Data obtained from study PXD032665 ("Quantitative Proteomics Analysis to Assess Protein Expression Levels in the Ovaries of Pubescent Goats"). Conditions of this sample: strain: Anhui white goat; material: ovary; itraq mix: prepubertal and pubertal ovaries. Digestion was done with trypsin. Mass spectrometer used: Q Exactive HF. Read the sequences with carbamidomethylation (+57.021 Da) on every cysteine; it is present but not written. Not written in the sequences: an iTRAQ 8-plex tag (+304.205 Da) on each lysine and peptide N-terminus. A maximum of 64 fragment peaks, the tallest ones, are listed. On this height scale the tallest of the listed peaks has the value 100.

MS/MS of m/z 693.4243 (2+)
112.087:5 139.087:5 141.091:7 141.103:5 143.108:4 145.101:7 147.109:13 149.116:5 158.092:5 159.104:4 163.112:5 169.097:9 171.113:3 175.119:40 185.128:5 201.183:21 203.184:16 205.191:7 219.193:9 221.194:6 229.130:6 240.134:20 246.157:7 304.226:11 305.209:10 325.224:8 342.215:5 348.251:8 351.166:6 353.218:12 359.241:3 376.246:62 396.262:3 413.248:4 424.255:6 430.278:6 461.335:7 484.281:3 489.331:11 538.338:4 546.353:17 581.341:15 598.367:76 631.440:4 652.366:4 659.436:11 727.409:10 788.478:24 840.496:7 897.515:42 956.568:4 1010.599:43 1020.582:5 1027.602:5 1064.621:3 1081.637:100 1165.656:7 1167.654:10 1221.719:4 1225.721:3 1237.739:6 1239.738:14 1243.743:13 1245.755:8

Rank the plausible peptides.
ALGLEPAALAR
Match confidence: 0.99

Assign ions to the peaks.
immonium R-NH3: 112.09
internal-PA-CO: 141.10
y1-NH3: 158.09
internal-PA: 169.10
internal-LG: 171.11
y1: 175.12
internal-AL: 185.13
y2-NH3: 229.13
internal-PAA: 240.13
y2: 246.16
y3-NH3: 342.22
a1: 348.25
internal-PAAL: 353.22
y3: 359.24
b1: 376.25
y4-NH3: 413.25
internal-PAALA: 424.26
y4: 430.28
a2: 461.34
y5-NH3: 484.28
b2: 489.33
b3: 546.35
y6-NH3: 581.34
y6: 598.37
a4: 631.44
b4: 659.44
y7: 727.41
b5: 788.48
y8: 840.50
y9: 897.52
b7: 956.57
y10: 1010.60
b8: 1027.60

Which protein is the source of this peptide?
Immunity related GTPase Q (IRGQ, A0A452E2B2), residues 522 to 532.

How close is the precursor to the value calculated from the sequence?
The calculated m/z equals 693.4245; accordingly, the error equals -0.3 ppm.

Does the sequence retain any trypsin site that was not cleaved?
It has none.

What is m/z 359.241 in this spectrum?
That's y3 at m/z 359.241, in other words the last 3 residues (LAR), charge 1+.